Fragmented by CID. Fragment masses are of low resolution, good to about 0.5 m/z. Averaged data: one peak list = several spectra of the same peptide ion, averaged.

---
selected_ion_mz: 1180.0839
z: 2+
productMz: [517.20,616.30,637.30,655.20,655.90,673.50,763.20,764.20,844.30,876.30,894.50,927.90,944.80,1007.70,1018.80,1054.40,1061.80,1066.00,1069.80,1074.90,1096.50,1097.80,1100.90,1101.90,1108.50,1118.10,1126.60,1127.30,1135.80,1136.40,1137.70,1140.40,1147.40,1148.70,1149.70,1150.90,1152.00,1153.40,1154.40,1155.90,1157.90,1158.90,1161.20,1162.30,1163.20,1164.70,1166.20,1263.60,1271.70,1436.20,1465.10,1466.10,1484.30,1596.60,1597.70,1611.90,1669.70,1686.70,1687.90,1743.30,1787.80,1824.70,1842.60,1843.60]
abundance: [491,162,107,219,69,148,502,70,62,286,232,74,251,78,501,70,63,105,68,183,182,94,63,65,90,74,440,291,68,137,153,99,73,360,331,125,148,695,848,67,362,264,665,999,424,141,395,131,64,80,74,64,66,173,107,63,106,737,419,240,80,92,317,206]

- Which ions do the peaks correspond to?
  y5 (517.20); y6 (616.30); y7 (763.20); y8 (876.30); y11 (1148.70); y12 (1263.60); y15 (1686.70); y15++ (844.30); y16 (1787.80); y16++ (894.50); y17++ (944.80); y18++ (1018.80); y19++ (1074.90); b6 (673.50); b9 (1096.50); b14 (1596.60); b16 (1842.60); y15-NH3 (1669.70); y19-H2O++ (1066.00); b6-H2O (655.20); b16-H2O (1824.70); y7 13C (764.20); y11 13C (1149.70); b14 13C (1597.70); b16 13C (1843.60)

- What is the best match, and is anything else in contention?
    Q[Gln->pyro-Glu]VLFTTPYYDNSALFVGQQGK (prob. 99%)

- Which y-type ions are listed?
  y5, y6, y7, y8, y11, y12, y15, y16, y17, y18 and y19.

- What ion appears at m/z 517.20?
  The peak at m/z 517.20 is the ion y5, which here means the last 5 residues (GQQGK), charge 1+.

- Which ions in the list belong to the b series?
  b6, b9, b14 and b16.